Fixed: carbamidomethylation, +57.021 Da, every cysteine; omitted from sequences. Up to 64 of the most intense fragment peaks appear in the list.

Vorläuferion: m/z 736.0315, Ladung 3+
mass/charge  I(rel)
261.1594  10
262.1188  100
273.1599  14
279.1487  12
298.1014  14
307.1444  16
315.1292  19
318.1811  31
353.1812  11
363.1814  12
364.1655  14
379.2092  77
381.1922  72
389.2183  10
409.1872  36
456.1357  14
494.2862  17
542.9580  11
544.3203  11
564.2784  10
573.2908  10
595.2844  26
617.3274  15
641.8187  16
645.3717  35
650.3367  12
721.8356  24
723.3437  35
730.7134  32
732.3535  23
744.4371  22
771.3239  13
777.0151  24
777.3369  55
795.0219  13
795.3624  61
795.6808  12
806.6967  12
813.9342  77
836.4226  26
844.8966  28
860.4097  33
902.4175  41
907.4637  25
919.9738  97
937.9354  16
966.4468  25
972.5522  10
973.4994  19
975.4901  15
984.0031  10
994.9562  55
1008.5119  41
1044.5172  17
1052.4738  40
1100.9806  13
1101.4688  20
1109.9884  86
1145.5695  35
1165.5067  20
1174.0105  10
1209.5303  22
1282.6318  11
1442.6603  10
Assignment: GTAFFIAGPDGQALQDAELER
Reliability: 0.90
Runners-up: none close
Mods: none
Elemental formula: C97H148N26O33
Calculated mass: 2205.0702 Da
Precursor mass error: +1.1 ppm
Organism: Myxococcus xanthus
Observed mass: 2205.073 Da
Assigned peaks:
y5: 617.33
y6: 732.35
y7: 860.41
y8: 973.50
y9: 1044.52
Further peaks fit a co-eluting peptide: GFGFIAQDDGGADVFCHHTAIQTDGFR, 4+, precursor 735.58. Ions: b3 262.12, y3 379.21, b4 409.19, y5 595.28, y6 723.34, y7 836.42, y8 907.46, y9 1008.51, y10 1145.57, y11 1282.63, y12 1442.66

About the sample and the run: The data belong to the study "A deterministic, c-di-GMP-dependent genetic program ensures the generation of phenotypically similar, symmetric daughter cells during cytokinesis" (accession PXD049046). The sample was taken from Myxococcus xanthus. The sample: material: cells; treatment: biotin 100 µM and cephalexin 35 µg/ml; time: 4 h; medium: 1% CTT liquid medium; extract: streptavidin enrichment of biotinylated proteins, on-bead tryptic digest. The digestion used trypsin. Instrument: Orbitrap Exploris 480, HCD.